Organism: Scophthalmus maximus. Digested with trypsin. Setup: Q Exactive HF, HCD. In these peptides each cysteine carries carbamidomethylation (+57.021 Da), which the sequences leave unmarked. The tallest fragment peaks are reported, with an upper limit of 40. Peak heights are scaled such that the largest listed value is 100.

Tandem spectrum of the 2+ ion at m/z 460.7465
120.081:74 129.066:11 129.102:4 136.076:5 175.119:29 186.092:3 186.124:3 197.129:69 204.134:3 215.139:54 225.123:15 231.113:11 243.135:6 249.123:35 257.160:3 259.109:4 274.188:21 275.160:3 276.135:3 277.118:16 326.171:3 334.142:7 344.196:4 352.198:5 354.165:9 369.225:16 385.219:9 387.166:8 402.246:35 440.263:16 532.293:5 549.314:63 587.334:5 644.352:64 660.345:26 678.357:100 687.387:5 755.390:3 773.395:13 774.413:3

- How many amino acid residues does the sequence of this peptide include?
  7 residues long.

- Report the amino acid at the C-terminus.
  R = arginine.

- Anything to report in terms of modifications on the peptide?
  No, none to report.

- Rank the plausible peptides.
  EIEFQVR
P(correct): 99%

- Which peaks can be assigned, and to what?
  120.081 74 F immonium
129.066 11 unknown
129.102 4 unknown
136.076 5 unknown
175.119 29 y1
186.092 3 unknown
186.124 3 unknown
197.129 69 unknown
204.134 3 unknown
215.139 54 a2
225.123 15 b2-H2O
231.113 11 unknown
243.135 6 b2
249.123 35 int(EF-CO)
257.160 3 y2-NH3
259.109 4 int(EF-H2O)
274.188 21 y2
275.160 3 y4^2
276.135 3 int(FQ)
277.118 16 int(EF)
326.171 3 unknown
334.142 7 unknown
344.196 4 unknown
352.198 5 unknown
354.165 9 b3-H2O
369.225 16 unknown
385.219 9 y3-NH3
387.166 8 unknown
402.246 35 y3
440.263 16 unknown
532.293 5 y4-NH3
549.314 63 y4
587.334 5 unknown
644.352 64 unknown
660.345 26 y5-H2O
678.357 100 y5
687.387 5 unknown
755.390 3 unknown
773.395 13 unknown
774.413 3 y6-NH3

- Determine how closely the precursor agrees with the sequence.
  +2.3 ppm, based on a calculated m/z of 460.7454.